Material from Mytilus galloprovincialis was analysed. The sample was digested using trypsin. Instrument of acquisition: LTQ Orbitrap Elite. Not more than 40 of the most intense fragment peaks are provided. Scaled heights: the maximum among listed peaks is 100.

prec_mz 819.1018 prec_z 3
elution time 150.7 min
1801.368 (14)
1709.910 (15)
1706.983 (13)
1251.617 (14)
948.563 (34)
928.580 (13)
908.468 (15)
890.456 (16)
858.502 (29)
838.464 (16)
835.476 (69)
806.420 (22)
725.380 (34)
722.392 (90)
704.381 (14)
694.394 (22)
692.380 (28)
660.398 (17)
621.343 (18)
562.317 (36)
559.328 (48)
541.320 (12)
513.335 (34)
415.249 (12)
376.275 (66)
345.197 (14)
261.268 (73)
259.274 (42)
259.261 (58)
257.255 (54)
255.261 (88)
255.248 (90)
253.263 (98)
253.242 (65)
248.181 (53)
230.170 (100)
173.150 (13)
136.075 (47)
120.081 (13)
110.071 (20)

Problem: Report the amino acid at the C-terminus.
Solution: Lysine, written K.

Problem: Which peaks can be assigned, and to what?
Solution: 376.275 -> y1; 513.335 -> y2; 660.398 -> y3; 858.502 -> y5; 345.197 -> b1; 559.328 -> b3; 722.392 -> b4; 835.476 -> b5; 948.563 -> b6; 541.320 -> b3-H2O; 704.381 -> b4-H2O; 694.394 -> a4; 110.071 -> imm(H); 120.081 -> imm(F); 136.075 -> imm(Y); 230.170 -> intact tag

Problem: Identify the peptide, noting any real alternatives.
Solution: (+229.16)-DLTYLIQENYDPTFHK(+229.16)
Certainty: 99%
Close rivals: -

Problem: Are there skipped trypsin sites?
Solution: Missed cleavages: none.